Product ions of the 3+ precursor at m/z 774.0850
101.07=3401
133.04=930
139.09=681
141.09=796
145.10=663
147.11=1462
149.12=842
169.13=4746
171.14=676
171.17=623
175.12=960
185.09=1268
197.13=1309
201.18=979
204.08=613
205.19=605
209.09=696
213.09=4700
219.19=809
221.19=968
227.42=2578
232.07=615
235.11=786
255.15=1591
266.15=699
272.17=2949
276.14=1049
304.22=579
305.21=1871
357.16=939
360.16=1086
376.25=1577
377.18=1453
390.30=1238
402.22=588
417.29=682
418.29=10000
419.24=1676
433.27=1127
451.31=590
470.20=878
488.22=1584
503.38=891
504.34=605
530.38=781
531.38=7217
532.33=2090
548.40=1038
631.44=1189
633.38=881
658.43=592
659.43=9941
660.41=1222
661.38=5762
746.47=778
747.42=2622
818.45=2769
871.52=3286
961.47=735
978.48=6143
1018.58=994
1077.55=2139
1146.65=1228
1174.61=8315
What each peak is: imm. Q at 101.07, imm. C(cam) at 133.04, int(PV-CO) at 169.13, y1 at 175.12, int(PD-CO) at 185.09, int(PV) at 197.13, int(C[+57.0215]A-CO) at 204.08, int(PD) at 213.09, int(C[+57.0215]A) at 232.07, y2-NH3 at 255.15, y2 at 272.17, int(FQ) at 276.14, int(PVC[+57.0215]) at 357.16, int(PDF) at 360.16, a1 at 390.30, y3-NH3 at 402.22, b1 at 418.29, y3 at 419.24, int(QPDF) at 488.22, a2 at 503.38, b2 at 531.38, y4 at 532.33, a3 at 631.44, b3 at 659.43, y6 at 747.42, y7 at 818.45, b5 at 871.52, y8-NH3 at 961.47, y8 at 978.48, b6 at 1018.58, y9 at 1077.55, b7 at 1146.65, y10 at 1174.61
Candidate peptides:
  [+304.2054]-LLQPDFQPVC[+57.0215]ASQLFPR (near certain)
Modifications: an iTRAQ 8-plex tag on the N-terminus and carbamidomethylation on C10
Calculated monoisotopic mass: 2319.2352 Da
Precursor error: -0.9 ppm
Share of listed intensity explained: 73%
Bond coverage: 14 of 16
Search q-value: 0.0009
Protein: Dynactin subunit 4 (DCTN4, A0A452FUI0)
Residues: 256-272
Taxon: Capra hircus

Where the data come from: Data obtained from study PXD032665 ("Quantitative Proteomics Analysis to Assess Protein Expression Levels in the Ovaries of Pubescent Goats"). The sample analysed here came from Capra hircus. Recorded for this sample: strain: Anhui white goat; material: ovary; itraq mix: prepubertal and pubertal ovaries. enzyme=trypsin. The peptides were measured on Q Exactive HF.